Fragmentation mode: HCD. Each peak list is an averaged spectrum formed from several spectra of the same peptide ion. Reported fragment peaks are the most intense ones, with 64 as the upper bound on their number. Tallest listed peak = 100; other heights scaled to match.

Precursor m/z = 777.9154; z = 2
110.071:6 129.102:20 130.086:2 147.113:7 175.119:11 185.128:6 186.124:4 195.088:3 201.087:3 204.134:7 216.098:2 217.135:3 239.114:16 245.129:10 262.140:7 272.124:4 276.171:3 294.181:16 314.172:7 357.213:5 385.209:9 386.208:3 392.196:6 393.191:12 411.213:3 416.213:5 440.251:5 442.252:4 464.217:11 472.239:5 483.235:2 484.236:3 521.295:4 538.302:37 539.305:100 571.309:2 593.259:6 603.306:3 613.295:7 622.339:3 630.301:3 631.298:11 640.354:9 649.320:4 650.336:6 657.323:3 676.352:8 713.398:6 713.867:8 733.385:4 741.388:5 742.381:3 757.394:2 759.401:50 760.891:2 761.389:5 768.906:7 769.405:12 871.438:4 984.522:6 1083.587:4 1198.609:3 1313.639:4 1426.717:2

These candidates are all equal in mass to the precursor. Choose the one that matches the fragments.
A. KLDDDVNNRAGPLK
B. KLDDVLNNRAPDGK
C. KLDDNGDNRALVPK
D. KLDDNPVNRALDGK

The answer is B. Counting the matched b and y ions gives 9 for A, 16 for B, 9 for C and 11 for D.

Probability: 99%
Peak annotations: 129.102 -> y(1)-H2O; 130.086 -> y(1)-NH3; 147.113 -> y(1); 186.124 -> y(2)-H2O; 204.134 -> y(2); 357.213 -> b(3); 416.213 -> y(4); 472.239 -> b(4); 571.309 -> b(5); 657.323 -> y(12)(2+); 676.352 -> b(12)(2+); 713.867 -> y(13)(2+); 757.394 -> y(7); 768.906 -> parent-H2O(2+); 769.405 -> parent-NH3(2+); 871.438 -> y(8); 984.522 -> y(9); 1083.587 -> y(10); 1198.609 -> y(11); 1313.639 -> y(12); 1426.717 -> y(13)